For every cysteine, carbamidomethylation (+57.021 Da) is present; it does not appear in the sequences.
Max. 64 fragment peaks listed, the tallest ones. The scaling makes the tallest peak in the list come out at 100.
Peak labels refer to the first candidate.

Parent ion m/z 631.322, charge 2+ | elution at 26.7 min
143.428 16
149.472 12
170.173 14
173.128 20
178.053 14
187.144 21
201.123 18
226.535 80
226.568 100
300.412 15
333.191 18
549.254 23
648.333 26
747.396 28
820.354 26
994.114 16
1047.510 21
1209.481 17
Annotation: y7 at 747.396, y6 at 648.333, y5 at 549.254, a2 at 187.144, y10 at 1047.510, y3 at 333.191
Likeliest peptide: LTDGQVVTDTGR (probable)
Chemical formula: C51H88N16O21; Backbone bonds with an ion: 5 of 11; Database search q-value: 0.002; Observed mass: 1260.629 Da; Residues the ladder does not order: L1-T2, D3-Q5, T8-D9, T10-R12

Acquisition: Experimental condition: organism: Fervidobacterium sp; strain: DSM 21710; genome: CP126500. The protease used was trypsin. Spectra from Orbitrap Exploris 480.